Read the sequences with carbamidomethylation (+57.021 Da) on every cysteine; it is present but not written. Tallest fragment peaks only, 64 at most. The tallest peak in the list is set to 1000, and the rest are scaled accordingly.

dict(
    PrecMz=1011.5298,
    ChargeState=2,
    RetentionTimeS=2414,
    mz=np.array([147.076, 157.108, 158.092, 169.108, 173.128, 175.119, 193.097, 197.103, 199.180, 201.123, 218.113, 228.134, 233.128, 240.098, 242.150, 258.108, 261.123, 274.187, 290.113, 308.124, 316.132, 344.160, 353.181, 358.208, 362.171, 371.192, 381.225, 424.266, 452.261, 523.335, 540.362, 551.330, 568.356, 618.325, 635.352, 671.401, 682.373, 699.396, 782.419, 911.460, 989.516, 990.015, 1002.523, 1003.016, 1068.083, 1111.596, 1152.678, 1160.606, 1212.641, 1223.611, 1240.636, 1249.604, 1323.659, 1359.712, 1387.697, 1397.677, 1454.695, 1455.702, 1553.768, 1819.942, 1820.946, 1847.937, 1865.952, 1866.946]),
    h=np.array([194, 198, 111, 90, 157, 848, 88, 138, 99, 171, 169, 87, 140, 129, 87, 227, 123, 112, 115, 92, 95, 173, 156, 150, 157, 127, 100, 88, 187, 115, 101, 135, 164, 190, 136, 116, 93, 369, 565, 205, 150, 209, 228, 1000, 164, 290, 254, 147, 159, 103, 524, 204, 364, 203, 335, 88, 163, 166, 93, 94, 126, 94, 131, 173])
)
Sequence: RGIAAVMPSVEEFPYTVR
Est. probability: 99%
Other contenders: none close
Formula: C91H144N24O26S
Theoretical neutral mass: 2021.0404 Da
Precursor mass error: +2.3 ppm
Matched intensity: 76%
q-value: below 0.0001
Species: Aliivibrio salmonicida
Peak labels:
* 157.108 = y1-H2O
* 158.092 = y1-NH3
* 173.128 = int. TV-CO
* 175.119 = y1
* 197.103 = b2-NH3
* 201.123 = int. TV
* 233.128 = int. PY-CO
* 242.150 = int. GIA
* 261.123 = int. PY
* 274.187 = y2
* 316.132 = int. MPS
* 344.160 = int. PYT-H2O
* 358.208 = y3-NH3
* 362.171 = int. PYT
* 381.225 = b4-NH3
* 452.261 = b5-NH3
* 540.362 = a6
* 551.330 = b6-NH3
* 568.356 = b6
* 618.325 = y5-NH3
* 635.352 = y5
* 671.401 = a7
* 682.373 = b7-NH3
* 699.396 = b7
* 782.419 = y6
* 911.460 = y7
* 1002.523 = precursor-H2O++
* 1003.016 = precursor-NH3++
* 1111.596 = b11
* 1212.641 = a12
* 1223.611 = b12-NH3
* 1240.636 = b12
* 1323.659 = y11
* 1359.712 = a13
* 1387.697 = b13
* 1454.695 = y12
* 1455.702 = y12 M+1
* 1553.768 = y13
* 1819.942 = a17
* 1820.946 = a17 M+1
* 1847.937 = b17
* 1865.952 = y17
* 1866.946 = y17 M+1

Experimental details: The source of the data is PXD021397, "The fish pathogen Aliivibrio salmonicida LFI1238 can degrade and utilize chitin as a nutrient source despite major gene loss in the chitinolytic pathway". Organism(s): Aliivibrio salmonicida LFI1238. Experimental condition: strain: LFI1238; medium: minimal medium with 1% beta-chitin as sole carbon source; time: mid-exponential phase. Digest: trypsin. Instrument: Q Exactive (fragmentation by HCD).